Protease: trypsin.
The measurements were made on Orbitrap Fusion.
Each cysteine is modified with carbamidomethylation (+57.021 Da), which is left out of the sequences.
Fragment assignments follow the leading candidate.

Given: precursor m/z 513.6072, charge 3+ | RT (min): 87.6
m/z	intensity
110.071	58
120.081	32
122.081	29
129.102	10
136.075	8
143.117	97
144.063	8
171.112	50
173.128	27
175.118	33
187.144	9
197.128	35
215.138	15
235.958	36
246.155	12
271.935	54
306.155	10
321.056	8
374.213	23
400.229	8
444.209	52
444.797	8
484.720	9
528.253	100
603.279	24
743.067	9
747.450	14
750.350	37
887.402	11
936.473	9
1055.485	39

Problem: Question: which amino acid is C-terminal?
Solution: Residue: arginine (R).

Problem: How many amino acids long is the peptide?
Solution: The peptide is 14 residues long.

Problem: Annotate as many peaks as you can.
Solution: y1 (175.118), y3 (374.213), y5 (603.279), y6 (750.350), y7 (887.402), y7²⁺ (444.209), y9 (1055.485), y9²⁺ (528.253), b2 (171.112), a2 (143.117), internal IT-CO (187.144), internal VP (197.128), internal IT (215.138), internal PAH (306.155), immonium H (110.071), immonium F (120.081)

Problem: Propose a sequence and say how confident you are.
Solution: AVITVPAHFNDAQR
Conf.: confident, 99%